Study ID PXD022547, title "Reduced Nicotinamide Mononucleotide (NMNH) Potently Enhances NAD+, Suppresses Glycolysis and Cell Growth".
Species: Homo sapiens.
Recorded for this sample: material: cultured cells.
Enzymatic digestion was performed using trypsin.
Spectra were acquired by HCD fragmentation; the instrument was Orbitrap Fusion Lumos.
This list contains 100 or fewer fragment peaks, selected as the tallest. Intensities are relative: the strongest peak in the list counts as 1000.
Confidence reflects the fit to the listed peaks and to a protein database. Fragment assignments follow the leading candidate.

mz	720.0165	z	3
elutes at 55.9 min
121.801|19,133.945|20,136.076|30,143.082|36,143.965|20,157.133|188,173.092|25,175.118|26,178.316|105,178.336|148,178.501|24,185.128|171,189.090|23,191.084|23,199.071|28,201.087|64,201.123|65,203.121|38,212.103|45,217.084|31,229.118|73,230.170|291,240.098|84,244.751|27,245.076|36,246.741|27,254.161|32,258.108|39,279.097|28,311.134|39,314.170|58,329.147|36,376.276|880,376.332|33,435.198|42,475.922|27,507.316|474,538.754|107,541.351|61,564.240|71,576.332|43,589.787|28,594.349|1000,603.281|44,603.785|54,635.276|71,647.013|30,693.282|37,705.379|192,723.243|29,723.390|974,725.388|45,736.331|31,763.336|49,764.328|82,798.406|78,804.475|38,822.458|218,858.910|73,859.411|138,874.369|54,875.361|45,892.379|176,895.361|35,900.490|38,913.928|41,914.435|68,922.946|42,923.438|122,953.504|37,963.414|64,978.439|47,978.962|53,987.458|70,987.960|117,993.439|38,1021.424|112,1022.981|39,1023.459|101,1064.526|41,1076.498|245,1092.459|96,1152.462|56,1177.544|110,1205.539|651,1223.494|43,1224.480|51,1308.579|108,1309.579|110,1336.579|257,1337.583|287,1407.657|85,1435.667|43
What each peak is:
  376.276 y1
  507.316 y2
  254.161 y2++
  594.349 y3
  723.390 y4
  822.458 y5
  953.504 y6
  858.910 y12++
  922.946 y13++
  987.458 y14++
  1022.981 y15++
  185.128 b2
  314.170 b3
  798.406 b7
  1076.498 b9
  538.754 b9++
  1205.539 b10
  603.281 b10++
  1336.579 b11
  1435.667 b12
  576.332 y3-H2O
  705.379 y4-H2O
  1064.526 y7-H2O
  913.928 y13-H2O++
  914.435 y13-NH3++
  978.962 y14-NH3++
  157.133 a2
  1177.544 a10
  1407.657 a12
  173.092 AE-CO internal
  199.071 ES-H2O internal
  201.087 AE internal
  201.123 VE-CO internal
  217.084 ES internal
  229.118 VE internal
  240.098 EQ-H2O internal
  245.076 DE internal
  258.108 EQ internal
  279.097 YD internal
  311.134 AEQ-H2O internal
  329.147 AEQ internal
  435.198 RYD internal
  564.240 ERYD internal
  136.076 immonium Y
  230.170 tag ion
  603.785 b10++ M+1
  859.411 y12++ M+1
  987.960 y14++ M+1
  1337.583 b11 M+1
Shortlist:
  LAEQAERYDEMVESMK[+229.1629] | 99%
Mods: a TMT 6/10/11-plex tag on K16 | Formula: C88[13C]4H149N22[15N]O32S2 | Calculated monoisotopic mass: 2157.0285 Da | Mass error: -0.4 ppm | Source protein: 14-3-3 protein epsilon (YWHAE, P62258) | Residues the ladder does not order: A5-R7, Y8-D9